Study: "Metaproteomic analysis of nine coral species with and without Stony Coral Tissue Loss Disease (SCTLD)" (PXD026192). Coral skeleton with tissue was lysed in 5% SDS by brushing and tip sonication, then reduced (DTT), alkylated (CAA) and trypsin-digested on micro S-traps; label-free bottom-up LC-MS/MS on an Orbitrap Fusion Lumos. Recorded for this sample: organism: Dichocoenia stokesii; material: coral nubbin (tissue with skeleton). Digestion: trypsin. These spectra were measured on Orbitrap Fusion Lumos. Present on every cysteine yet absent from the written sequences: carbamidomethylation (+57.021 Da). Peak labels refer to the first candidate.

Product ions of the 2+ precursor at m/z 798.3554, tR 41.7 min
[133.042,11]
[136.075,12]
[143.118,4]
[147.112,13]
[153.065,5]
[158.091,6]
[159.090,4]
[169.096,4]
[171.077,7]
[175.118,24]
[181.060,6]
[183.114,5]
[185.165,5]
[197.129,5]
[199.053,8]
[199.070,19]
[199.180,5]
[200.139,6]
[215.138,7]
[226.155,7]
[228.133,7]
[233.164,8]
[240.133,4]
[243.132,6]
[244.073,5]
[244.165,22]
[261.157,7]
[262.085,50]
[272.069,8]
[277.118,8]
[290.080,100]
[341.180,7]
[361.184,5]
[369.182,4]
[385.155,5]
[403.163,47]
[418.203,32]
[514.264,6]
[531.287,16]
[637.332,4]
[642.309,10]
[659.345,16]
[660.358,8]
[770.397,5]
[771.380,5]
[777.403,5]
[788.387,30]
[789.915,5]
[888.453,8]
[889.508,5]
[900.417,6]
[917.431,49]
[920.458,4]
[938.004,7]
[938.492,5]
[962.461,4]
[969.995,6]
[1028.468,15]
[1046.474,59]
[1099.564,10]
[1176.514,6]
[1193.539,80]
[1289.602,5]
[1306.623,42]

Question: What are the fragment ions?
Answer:
mz,ion
175.118,y1 +R
361.184,y3 +GE
418.203,y4 +G
531.287,y5 +I
659.345,y6 +Q
788.387,y7 +E
917.431,y8 +E
1046.474,y9 +E
1193.539,y10 +F
1306.623,y11 +L
290.080,b2 +CE
403.163,b3 +L
158.091,y1-NH3
514.264,y5-NH3
1028.468,y9-H2O
1176.514,y10-NH3
1289.602,y11-NH3
272.069,b2-H2O
385.155,b3-H2O
133.042,a1
262.085,a2
215.138,internal-EL-CO
228.133,internal-IGG
233.164,internal-LF-CO
243.132,internal-EL
261.157,internal-LF
277.118,internal-FE

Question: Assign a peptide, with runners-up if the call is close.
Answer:
- CELFEEEQIGGER, probability 99%

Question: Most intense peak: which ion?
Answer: At m/z 290.080: b2, corresponding to the first 2 residues (CE), charge 1+.

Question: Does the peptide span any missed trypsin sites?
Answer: No.

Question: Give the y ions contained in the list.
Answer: y1, y3, y4, y5, y6, y7, y8, y9, y10 and y11.